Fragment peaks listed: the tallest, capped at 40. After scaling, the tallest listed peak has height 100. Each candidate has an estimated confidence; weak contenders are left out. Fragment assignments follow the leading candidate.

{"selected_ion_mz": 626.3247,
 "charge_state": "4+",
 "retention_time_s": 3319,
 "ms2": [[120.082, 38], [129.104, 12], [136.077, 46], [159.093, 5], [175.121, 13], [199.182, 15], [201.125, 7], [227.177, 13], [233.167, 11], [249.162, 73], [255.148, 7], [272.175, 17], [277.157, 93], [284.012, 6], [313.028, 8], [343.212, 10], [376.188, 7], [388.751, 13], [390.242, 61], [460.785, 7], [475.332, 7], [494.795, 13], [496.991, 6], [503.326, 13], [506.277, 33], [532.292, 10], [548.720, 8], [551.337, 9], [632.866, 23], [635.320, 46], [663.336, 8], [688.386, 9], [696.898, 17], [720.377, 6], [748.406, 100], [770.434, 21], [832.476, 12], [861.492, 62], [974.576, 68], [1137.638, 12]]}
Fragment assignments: 175.121 y1 +R, 272.175 y2 +P, 343.212 y3 +A, 506.277 y4 +Y, 635.320 y5 +E, 748.406 y6 +L, 861.492 y7 +I, 974.576 y8 +L, 1137.638 y9 +Y, 255.148 y2-17, 199.182 int LI-28, 227.177 int LI, 249.162 int YL-28, 277.157 int YL, 390.242 int YLI, 503.326 int YLIL, 120.082 F immonium, 136.077 Y immonium
Ranking:
#1 [Carbamyl]-YNYFHDARRVYLILEYAPR | 0.90
PTMs: carbamylation on the N-terminus
Formula: C117H168N32O30
Explained intensity: 76%
Bond coverage: 9 of 18
From protein: Aurora kinase C (AURKC, Q9UQB9)
Protein's organism: Homo sapiens
Precursor neutral mass: 2501.270 Da
Residues whose order the peaks leave open: Y1-V10

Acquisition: Species: Homo sapiens. Fragmentation by HCD.